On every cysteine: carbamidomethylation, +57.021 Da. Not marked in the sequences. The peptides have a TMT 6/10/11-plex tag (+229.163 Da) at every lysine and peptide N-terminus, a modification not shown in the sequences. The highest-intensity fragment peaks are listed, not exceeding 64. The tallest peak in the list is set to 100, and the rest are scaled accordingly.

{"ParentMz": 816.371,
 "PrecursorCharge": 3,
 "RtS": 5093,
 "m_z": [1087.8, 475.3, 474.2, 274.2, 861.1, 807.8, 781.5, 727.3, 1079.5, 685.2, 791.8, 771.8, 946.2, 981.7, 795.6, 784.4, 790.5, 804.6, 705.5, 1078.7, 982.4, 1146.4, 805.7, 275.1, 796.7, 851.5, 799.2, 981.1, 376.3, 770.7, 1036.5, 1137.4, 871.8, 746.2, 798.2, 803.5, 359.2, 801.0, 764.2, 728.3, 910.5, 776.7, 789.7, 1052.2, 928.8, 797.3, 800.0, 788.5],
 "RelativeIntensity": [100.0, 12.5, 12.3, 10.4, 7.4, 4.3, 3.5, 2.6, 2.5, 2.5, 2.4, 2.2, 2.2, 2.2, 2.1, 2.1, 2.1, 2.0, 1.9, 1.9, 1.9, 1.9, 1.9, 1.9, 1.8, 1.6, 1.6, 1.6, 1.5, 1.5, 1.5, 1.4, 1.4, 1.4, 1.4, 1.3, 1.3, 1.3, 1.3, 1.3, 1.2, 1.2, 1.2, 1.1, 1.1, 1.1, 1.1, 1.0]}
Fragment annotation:
ion	m/z
y2	274.2
y7	727.3
b13++	861.1
b15++	946.2
b16++	981.7
b18++	1087.8
y7 iso1	728.3
Rank 1: DQSGEYECSALNDVAAPDVR plus a sodium ion in place of a proton (+21.982 Da), site not determined
ID confidence: tentative, 40%
Observed mass: 2446.091 Da

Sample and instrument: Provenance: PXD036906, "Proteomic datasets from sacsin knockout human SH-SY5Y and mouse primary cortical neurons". Sample species: Mus musculus. Proteolysis was carried out with trypsin. MS2 fragmentation method: CID. Fragment m/z values are accurate only to about 0.5.